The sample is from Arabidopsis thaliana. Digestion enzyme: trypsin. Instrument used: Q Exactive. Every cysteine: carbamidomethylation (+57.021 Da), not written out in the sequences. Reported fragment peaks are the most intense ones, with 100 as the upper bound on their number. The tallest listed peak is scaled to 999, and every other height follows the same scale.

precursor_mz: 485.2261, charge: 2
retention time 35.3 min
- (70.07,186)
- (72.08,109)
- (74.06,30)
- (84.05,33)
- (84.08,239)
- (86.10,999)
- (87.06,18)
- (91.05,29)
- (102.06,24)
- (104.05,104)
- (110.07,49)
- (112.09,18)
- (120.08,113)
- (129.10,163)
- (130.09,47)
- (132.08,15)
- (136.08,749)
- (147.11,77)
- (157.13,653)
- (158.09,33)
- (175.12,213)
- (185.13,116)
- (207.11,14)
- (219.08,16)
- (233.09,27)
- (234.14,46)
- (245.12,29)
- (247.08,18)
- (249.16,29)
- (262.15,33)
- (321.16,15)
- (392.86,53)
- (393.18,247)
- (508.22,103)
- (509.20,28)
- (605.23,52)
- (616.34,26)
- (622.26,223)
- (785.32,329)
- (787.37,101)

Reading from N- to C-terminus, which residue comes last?
Arginine [R].

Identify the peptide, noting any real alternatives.
ALYNDMSR (99%)

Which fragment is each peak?
86.10: imm(L/I), 87.06: imm(N), 104.05: imm(M), 112.09: imm(R-NH3), 136.08: imm(Y), 157.13: a2+, 158.09: y1-NH3+, 175.12: y1+, 185.13: b2+, 219.08: int MS, 245.12: y2-NH3+, 247.08: int DM, 262.15: y2+, 508.22: y4+, 605.23: y5-NH3+, 622.26: y5+, 785.32: y6+